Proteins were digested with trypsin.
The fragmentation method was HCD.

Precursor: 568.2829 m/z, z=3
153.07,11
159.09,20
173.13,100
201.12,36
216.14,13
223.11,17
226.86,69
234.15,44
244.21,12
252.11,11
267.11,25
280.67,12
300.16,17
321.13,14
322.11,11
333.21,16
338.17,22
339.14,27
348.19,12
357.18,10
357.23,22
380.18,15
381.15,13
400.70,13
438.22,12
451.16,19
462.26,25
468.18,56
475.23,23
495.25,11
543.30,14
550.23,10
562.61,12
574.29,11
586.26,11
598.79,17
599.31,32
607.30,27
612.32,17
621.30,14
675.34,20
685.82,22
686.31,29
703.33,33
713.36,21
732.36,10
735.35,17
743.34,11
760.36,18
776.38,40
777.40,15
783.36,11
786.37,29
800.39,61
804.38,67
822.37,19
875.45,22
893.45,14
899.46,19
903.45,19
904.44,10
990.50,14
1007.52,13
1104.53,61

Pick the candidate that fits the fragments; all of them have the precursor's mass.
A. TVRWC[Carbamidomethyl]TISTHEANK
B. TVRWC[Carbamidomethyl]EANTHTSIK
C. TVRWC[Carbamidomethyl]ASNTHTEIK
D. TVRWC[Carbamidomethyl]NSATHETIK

A, sequence TVRWC[Carbamidomethyl]TISTHEANK. For the b and y ions, the match counts are 8 for A, 4 for B, 4 for C and 4 for D.

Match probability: 0.90
Ions assigned: W immonium (159.09); a2+ (173.13); b2+ (201.12); b3+ (357.23); b4+ (543.30); precursor-NH3+++ (562.61); a5+ (675.34); b11++ (686.31); b5+ (703.33); y12-NH3++ (743.34); a6+ (776.38); y7+ (786.37); b6+ (804.38); y8+ (899.46)